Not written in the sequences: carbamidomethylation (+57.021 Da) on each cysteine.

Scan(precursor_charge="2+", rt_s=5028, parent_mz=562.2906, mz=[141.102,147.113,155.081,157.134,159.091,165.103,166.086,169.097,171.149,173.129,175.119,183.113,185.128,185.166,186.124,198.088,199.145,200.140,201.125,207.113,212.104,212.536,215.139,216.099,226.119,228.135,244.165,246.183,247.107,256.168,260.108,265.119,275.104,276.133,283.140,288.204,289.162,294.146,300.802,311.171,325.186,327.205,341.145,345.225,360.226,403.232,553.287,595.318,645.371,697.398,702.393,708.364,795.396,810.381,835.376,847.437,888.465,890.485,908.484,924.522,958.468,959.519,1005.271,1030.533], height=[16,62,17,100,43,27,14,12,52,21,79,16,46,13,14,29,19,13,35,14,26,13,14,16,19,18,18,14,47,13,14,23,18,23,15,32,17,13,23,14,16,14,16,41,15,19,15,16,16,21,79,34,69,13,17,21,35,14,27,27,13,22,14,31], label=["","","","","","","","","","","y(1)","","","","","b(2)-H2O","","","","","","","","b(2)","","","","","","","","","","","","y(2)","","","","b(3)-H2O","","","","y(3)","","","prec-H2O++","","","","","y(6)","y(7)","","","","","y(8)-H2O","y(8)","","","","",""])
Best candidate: QSISFTDGLR
Chance of being right: 99%
Mods: none
Monoisotopic mass: 1122.5669 Da
Precursor error: -0.3 ppm
Protein's organism: Rattus norvegicus

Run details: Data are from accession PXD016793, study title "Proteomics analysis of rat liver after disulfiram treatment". The sample was obtained from Rattus norvegicus. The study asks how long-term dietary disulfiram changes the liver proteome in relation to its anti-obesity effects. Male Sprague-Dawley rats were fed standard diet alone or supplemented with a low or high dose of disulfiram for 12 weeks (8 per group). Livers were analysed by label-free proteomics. The sample: strain: Sprague-Dawley; material: liver; treatment: none (standard diet alone); dose: 0 mg/kg body weight; medium: standard diet; time: 12 weeks. Digested with trypsin. The instrument was Q Exactive, and the fragmentation method was HCD.